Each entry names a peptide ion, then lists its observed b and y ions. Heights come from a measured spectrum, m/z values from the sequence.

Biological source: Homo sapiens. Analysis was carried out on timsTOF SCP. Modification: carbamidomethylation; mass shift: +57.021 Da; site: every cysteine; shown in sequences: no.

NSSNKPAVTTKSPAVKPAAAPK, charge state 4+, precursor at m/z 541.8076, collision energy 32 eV
244.17 57 y2
277.67 100 y6++
289.11 33 b3
315.20 40 y3
341.72 66 y7++
391.25 83 y8++
403.16 50 b4
457.28 42 y5
475.30 96 y10++
518.81 56 y11++
531.25 27 b5
554.33 92 y6
582.86 68 y12++
608.32 61 b12++
628.30 53 b6
633.38 52 y13++
682.42 46 y7
683.91 50 y14++
699.34 97 b7
741.90 52 b15++
781.49 59 y8
798.41 26 b8
817.49 19 y17++
852.53 21 y9
854.47 69 b17++
899.46 34 b9
949.58 53 y10
1164.71 46 y12

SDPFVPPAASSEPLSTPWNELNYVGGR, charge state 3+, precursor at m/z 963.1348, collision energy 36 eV
289.16 53 y3
300.12 36 b3
388.23 30 y4
447.19 31 b4
511.26 34 y9++
546.26 100 b5
551.29 31 y5
604.30 52 y10++
643.31 42 b6
652.82 39 y11++
665.34 32 y6
703.35 25 y12++
740.36 7 b7
746.86 40 y13++
778.42 19 y7
811.40 22 b8
851.93 35 y15++
907.46 7 y8
916.45 29 y16++
1003.48 25 y18++
1021.51 23 y9
1056.50 18 b11
1123.05 29 y21++
1171.57 24 y22++
1282.59 19 b13
1304.64 15 y11
1583.76 9 b16

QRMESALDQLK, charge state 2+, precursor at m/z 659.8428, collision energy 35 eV
388.26 29 y3
416.21 100 b3
503.28 46 y4
545.25 27 b4
616.37 43 y5
632.28 55 b5
703.32 52 b6
774.44 23 y7
816.40 49 b7
931.43 50 b8
1034.52 19 y9
1059.49 32 b9
1172.57 26 b10

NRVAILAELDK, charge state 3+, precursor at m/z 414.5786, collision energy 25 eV
375.22 100 y3
441.26 94 b4
504.27 16 y4
554.34 52 b5
575.30 47 y5
667.42 41 b6
688.39 55 y6
801.47 26 y7
867.50 59 b8

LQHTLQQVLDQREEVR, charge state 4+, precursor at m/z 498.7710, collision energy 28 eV
242.15 34 b2
274.19 40 y2
361.20 39 b6++
379.21 38 b3
403.23 11 y3
408.72 39 y6++
425.23 32 b7++
466.23 44 y7++
480.26 35 b4
522.78 100 y8++
531.31 22 b9++
532.27 16 y4
572.31 30 y9++
593.34 43 b5
636.34 44 y10++
700.37 21 y11++
721.40 22 b6
795.42 32 b13++
807.43 53 y13++
849.46 21 b7
931.46 6 y7

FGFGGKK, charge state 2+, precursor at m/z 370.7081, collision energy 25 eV
275.21 68 y2
332.23 34 y3
389.25 74 y4
536.32 100 y5
593.34 88 y6

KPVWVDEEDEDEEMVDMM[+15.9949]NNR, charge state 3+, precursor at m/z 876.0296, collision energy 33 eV
325.22 60 b3
341.14 86 y5++
403.20 85 y3
448.19 68 y7++
511.30 39 b4
550.24 35 y4
578.23 46 y9++
642.75 59 y10++
681.28 56 y5
700.27 78 y11++
736.31 43 b12++
796.31 100 y6
800.84 62 b13++
866.36 73 b14++
895.38 63 y7
915.89 57 b15++
951.35 6 y15++
973.40 45 b16++
983.48 32 b8
1026.42 26 y8
1112.44 59 b18++
1155.46 25 y9
1284.50 56 y10

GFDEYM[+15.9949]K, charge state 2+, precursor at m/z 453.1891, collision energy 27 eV
147.11 10 y1
294.15 81 y2
457.21 76 y3
586.25 74 y4
701.28 100 y5